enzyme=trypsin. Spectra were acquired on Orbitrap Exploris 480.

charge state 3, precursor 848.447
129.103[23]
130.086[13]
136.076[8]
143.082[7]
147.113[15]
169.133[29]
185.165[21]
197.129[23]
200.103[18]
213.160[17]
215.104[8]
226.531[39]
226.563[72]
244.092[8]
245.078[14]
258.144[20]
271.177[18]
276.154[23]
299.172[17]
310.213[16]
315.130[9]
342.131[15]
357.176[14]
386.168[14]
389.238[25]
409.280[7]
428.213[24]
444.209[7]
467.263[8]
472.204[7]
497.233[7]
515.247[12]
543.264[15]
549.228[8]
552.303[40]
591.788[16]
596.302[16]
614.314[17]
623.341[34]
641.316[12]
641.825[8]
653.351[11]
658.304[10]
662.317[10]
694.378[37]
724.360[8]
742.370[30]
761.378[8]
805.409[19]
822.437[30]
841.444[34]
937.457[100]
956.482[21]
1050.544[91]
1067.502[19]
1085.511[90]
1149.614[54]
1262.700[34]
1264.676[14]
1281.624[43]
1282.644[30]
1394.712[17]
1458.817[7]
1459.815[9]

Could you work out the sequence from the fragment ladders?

Taking the precursor at m/z 848.447 with its charge of 3+, we get a neutral mass of 2542.319 Da.

y series (read from the C-terminus; start 19.018, water plus a proton):
y1 147.113: +128.095 = K
y2 276.154: +129.041 = E
y3 389.238: +113.084 = L/I
y4 552.303: +163.065 = Y
y5 623.341: +71.038 = A
y6 694.378: +71.037 = A
y7 822.437: +128.059 = Q
y8 937.457: +115.020 = D
y9 1050.544: +113.087 = L/I
y10 1149.614: +99.070 = V
y11 1262.700: +113.086 = L/I
y13 1458.817: +196.117 = maybe P + V; order not shown
The whole peptide (MH+) lies 1084.51 above the last y ion, matching an open gap

From a start of one proton (1.007), the b ions read from the N-terminal end:
b2 143.082: +142.075 = tentatively A + A
b3 200.103: +57.021 = G
b4 299.172: +99.069 = V
b5 428.213: +129.041 = E
b6 515.247: +87.034 = S
b7 614.314: +99.067 = V
b8 742.370: +128.056 = Q
b9 841.444: +99.074 = V
b10 956.482: +115.038 = D
b11 1085.511: +129.029 = E
b13 1281.624: +196.113 = maybe P + V; order not shown
b14 1394.712: +113.088 = L/I

The steps fix <142.075>GVESVQVDE<196.113>LVLDQAAYLEK, where a mass stands for residues that they leave open. L is written for L/I.

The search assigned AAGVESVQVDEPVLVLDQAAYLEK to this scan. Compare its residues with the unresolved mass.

AA weighs 142.074, for the gap of 142.075.
PV weighs 196.121, for the gap of 196.113.
Whole peptide: calculated 2542.317 Da, measured 2542.319.

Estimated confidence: 0.99
Marked peaks: 147.113 is y1 | 276.154 is y2 | 389.238 is y3 | 552.303 is y4 | 623.341 is y5 | 694.378 is y6 | 822.437 is y7 | 937.457 is y8 | 1050.544 is y9 | 1149.614 is y10 | 1262.700 is y11 | 1458.817 is y13 | 143.082 is b2 | 200.103 is b3 | 299.172 is b4 | 428.213 is b5 | 515.247 is b6 | 614.314 is b7 | 742.370 is b8 | 841.444 is b9 | 956.482 is b10 | 1085.511 is b11 | 1281.624 is b13 | 1394.712 is b14 | 129.103 is y1-H2O | 130.086 is y1-NH3 | 258.144 is y2-H2O | 805.409 is y7-NH3 | 497.233 is b6-H2O | 596.302 is b7-H2O | 724.360 is b8-H2O | 1067.502 is b11-H2O | 271.177 is a4 | 169.133 is internal PV-CO | 185.165 is internal VL-CO | 197.129 is internal PV | 213.160 is internal VL | 215.104 is internal VD | 244.092 is internal DQ | 245.078 is internal DE | 310.213 is internal PVL | 315.130 is internal DQA | 342.131 is internal DEP | 357.176 is internal LDQ | 386.168 is internal DQAA | 409.280 is internal PVLV | 444.209 is internal ESVQ | 472.204 is internal QVDE | 136.076 is imm Y | 1459.815 is y13 13C